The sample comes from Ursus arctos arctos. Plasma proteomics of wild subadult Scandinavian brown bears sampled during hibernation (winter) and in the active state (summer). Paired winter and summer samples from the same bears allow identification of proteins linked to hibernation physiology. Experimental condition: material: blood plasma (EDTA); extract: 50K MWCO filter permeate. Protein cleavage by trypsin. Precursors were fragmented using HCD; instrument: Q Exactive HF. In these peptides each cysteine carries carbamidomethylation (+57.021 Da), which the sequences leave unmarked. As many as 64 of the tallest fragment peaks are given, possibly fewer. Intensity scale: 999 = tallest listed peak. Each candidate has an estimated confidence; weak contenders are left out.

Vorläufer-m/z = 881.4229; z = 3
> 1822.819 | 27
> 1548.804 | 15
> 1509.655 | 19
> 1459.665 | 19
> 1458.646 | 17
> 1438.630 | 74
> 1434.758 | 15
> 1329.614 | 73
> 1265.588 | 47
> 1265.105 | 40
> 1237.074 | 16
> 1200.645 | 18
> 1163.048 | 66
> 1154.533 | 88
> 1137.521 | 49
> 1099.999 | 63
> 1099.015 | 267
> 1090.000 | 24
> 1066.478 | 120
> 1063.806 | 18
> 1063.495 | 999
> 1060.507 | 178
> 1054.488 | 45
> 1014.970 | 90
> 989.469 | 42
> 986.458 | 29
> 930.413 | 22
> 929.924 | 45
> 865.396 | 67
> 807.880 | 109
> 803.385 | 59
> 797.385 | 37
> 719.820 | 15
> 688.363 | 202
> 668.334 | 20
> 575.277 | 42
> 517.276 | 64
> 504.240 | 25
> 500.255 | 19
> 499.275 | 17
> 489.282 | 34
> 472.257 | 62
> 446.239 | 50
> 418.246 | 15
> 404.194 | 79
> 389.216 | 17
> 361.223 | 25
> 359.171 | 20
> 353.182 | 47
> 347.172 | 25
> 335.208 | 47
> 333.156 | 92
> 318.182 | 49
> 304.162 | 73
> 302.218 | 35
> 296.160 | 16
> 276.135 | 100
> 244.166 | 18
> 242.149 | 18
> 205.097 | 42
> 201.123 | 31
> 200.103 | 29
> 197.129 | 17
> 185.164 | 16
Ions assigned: 304.162 is y2, 504.240 is y4, 575.277 is y5, 688.363 is y6, 803.385 is y7, 989.469 is y8, 1060.507 is y9, 1329.614 is y12, 1458.646 is y13, 807.880 is y14++, 865.396 is y15++, 929.924 is y16++, 986.458 is y17++, 1014.970 is y18++, 1063.495 is y19++, 1099.015 is y20++, 1163.048 is y21++, 1265.105 is y23++, 318.182 is b3, 446.239 is b4, 517.276 is b5, 1054.488 is y19-H2O++, 1090.000 is y20-H2O++, 1154.533 is y21-NH3++, 499.275 is b5-H2O, 500.255 is b5-NH3, 1822.819 is b17-NH3, 418.246 is a4, 489.282 is a5, 200.103 is internal QA, 205.097 is internal GF, 276.135 is internal FQ, 333.156 is internal GFQ, 347.172 is internal FQA, 404.194 is internal GFQA, 668.334 is internal PGLEDR
Candidate: LGFQAPGLEDREPGDAWDLAAEER
Certainty: 99%
Molecular formula: C115H172N32O40 | Precursor error: +2.3 ppm | Order not fixed by the main ion series: G2-F3, P13-D15, A21-E22, E23-R24